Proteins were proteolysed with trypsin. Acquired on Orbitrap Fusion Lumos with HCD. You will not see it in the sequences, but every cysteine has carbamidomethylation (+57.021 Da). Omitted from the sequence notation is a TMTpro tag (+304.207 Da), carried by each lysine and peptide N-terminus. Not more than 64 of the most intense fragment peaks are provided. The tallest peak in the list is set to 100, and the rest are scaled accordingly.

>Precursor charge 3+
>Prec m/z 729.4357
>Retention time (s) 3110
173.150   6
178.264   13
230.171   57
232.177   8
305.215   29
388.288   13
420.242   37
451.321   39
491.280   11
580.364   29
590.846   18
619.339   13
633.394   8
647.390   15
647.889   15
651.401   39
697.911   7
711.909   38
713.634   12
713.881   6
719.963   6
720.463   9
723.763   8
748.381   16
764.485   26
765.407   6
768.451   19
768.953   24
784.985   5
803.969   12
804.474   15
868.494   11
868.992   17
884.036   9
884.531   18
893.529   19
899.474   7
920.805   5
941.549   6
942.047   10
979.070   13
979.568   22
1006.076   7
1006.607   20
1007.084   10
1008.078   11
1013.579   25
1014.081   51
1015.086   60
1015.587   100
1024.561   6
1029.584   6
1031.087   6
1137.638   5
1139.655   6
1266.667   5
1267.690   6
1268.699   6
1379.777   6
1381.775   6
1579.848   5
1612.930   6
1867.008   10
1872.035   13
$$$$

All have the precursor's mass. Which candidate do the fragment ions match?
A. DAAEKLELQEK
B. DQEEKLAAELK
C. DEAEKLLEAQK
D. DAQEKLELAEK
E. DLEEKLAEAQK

D, sequence DAQEKLELAEK.

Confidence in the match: 0.99
Labelled peaks: 305.215 intact tag; 420.242 b(1); 451.321 y(1); 491.280 b(2); 580.364 y(2); 590.846 b(5) 2+; 619.339 b(3); 633.394 y(3)-H2O; 647.390 b(6) 2+; 647.889 b(6) 2+ isotope; 651.401 y(3); 711.909 b(7) 2+; 719.963 y(7) 2+; 720.463 y(7) 2+ isotope; 723.763 p-NH3 3+; 748.381 b(4); 764.485 y(4); 768.451 b(8) 2+; 768.953 b(8) 2+ isotope; 803.969 b(9) 2+; 804.474 b(9) 2+ isotope; 868.494 b(10) 2+; 868.992 b(10) 2+ isotope; 884.036 y(10) 2+; 884.531 y(10) 2+ isotope; 893.529 y(5); 1006.607 y(6)